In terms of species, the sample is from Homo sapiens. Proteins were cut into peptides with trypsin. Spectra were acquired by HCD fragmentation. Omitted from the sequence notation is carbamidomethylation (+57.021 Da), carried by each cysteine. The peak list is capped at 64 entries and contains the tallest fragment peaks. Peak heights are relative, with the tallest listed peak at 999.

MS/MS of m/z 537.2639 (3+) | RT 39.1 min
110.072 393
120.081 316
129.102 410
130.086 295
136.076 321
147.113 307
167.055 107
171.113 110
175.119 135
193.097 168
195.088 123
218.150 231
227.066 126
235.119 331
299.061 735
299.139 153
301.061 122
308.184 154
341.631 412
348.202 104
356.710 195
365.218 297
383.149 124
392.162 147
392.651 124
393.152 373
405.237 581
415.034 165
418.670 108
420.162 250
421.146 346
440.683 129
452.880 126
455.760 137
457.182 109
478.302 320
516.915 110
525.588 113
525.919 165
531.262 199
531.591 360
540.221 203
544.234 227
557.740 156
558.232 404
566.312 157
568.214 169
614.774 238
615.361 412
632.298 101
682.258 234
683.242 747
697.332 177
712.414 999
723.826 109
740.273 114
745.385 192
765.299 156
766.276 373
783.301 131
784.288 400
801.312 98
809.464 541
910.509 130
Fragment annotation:
147.113 y1
218.150 y2
365.218 y3
478.302 y4
615.361 y5
308.184 y5++
712.414 y6
356.710 y6++
809.464 y7
405.237 y7++
910.509 y8
455.760 y8++
801.312 b7
129.102 y1-H2O
130.086 y1-NH3
227.066 b2-NH3
420.162 b4-H2O
421.146 b4-NH3
568.214 b5-NH3
682.258 b6-H2O
683.242 b6-NH3
341.631 b6-H2O++
783.301 b7-H2O
784.288 b7-NH3
392.651 b7-NH3++
440.683 b8-H2O++
557.740 b10-H2O++
558.232 b10-NH3++
614.774 b11-NH3++
723.826 b13-NH3++
531.262 precursor-H2O+++
531.591 precursor-NH3+++
195.088 int. GH
235.119 int. PH
348.202 int. PHL
457.182 int. DGHF
566.312 int. PHLFA
110.072 imm H
120.081 imm F
Peptide: QDGHFDTPPHLFAK, very high
PTMs: none | Bond coverage: 8 of 13 | Organism: Homo sapiens | Stretches of unproven order: Q1-D6